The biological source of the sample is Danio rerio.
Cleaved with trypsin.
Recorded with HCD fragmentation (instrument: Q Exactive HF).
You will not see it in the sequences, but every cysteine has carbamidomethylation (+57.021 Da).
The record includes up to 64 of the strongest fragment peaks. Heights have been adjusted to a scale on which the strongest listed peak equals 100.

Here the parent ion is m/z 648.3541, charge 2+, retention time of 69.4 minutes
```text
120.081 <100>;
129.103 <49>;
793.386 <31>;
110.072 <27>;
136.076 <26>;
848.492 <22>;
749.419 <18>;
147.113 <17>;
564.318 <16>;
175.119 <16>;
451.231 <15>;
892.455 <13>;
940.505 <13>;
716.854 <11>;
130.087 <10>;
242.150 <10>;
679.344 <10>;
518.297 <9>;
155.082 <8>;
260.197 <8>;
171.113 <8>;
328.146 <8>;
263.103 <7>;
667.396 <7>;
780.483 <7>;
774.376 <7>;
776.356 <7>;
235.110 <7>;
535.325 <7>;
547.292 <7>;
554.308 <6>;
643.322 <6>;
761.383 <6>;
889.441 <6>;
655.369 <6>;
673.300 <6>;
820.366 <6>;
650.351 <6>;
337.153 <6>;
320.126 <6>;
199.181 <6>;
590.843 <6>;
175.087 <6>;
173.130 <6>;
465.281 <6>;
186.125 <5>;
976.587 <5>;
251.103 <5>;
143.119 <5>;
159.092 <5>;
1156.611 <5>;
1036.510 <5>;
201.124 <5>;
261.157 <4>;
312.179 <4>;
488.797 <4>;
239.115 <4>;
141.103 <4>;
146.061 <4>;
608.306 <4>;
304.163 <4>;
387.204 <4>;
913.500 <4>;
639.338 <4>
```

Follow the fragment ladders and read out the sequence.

A precursor at m/z 648.3541 with charge 2+ means a neutral mass of 1294.694 Da.

In the y series, reading runs from the C-terminus and begins at water plus a proton (19.018):
y1 147.113: +128.095 = K
y2 260.197: +113.084 = L/I
y4 535.325: +275.128 = a gap, perhaps F + Q, or K + M(+15.99)
y5 650.351: +115.026 = D
y6 749.419: +99.068 = V
y7 848.492: +99.073 = V
y8 976.587: +128.095 = K
The whole peptide (MH+) lies 319.11 above the last y ion, matching a gap, not read here

b ions: N-terminus first, starting mass one proton (1.007):
b 320.126: +319.119 = a gap, not read here
b 547.292: +227.166 = a gap, perhaps K + V
b 761.383: +214.091 = a gap, perhaps D + V
b 889.441: +128.058 = Q
b 1036.510: +147.069 = F
MH+ minus water minus the last b ion: 241.18 = a gap, perhaps K + L/I

So far the sequence reads [gap 319.119]KVVDQFLK, with masses in place of the unread parts. L is written for L/I.

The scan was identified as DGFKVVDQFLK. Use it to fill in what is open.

319.119: DGF, 319.117 by calculation
Calculated mass 1294.692 Da; observed 1294.694 Da.

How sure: confident
Fragment annotation:
| m/z | ion |
|---|---|
| 147.113 | y1 |
| 260.197 | y2 |
| 535.325 | y4 |
| 650.351 | y5 |
| 749.419 | y6 |
| 848.492 | y7 |
| 976.587 | y8 |
| 488.797 | y8^2 |
| 590.843 | y10^2 |
| 320.126 | b3 |
| 547.292 | b5 |
| 761.383 | b7 |
| 889.441 | b8 |
| 1036.510 | b9 |
| 129.103 | y1-H2O |
| 130.087 | y1-NH3 |
| 518.297 | y4-NH3 |
| 120.081 | imm. F |